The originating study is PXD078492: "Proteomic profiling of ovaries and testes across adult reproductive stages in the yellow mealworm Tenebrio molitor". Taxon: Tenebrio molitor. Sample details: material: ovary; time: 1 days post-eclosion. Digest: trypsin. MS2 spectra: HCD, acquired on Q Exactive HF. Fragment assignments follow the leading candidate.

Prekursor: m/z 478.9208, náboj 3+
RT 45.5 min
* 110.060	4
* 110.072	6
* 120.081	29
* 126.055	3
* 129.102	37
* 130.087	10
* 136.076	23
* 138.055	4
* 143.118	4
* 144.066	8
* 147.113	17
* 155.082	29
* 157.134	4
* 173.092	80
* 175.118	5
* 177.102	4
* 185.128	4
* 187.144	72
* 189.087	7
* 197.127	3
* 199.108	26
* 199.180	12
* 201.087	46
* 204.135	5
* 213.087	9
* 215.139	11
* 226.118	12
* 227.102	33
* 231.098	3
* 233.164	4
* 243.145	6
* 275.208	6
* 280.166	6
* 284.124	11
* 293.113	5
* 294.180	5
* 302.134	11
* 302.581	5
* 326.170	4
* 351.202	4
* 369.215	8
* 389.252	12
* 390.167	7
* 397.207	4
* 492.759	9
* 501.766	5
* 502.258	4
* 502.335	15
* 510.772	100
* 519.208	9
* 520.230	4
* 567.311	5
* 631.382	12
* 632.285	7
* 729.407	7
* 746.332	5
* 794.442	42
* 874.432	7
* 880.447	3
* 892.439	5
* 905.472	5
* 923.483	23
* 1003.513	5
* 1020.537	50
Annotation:
  129.102 y1-H2O
  130.087 y1-NH3
  136.076 imm Y
  147.113 y1
  173.092 a2
  187.144 internal-TL-CO
  197.127 internal-TL-H2O
  199.108 internal-PE-CO
  201.087 b2
  213.087 internal-ET-H2O
  215.139 internal-TL
  227.102 internal-PE
  231.098 internal-ET
  243.145 internal-NK
  275.208 y2
  284.124 b3-H2O
  293.113 internal-EY
  302.134 b3
  389.252 y3
  390.167 internal-PEY
  397.207 b4-H2O
  501.766 y8-H2O^2
  502.258 y8-NH3^2
  502.335 y4
  510.772 y8^2
  519.208 internal-PEYE
  567.311 y9^2
  631.382 y5
  746.332 internal-PEYELN
  794.442 y6
  905.472 y7-H2O
  923.483 y7
  1003.513 y8-NH3
  1020.537 y8
Assignment: AETLPEYELNKK
Assignment confidence: very strong
Modifications: none
Calculated mass: 1433.7402 Da
Bond coverage: 10 of 11
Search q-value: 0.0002
Measured neutral mass: 1433.741 Da
Order taken from the database: A1-E2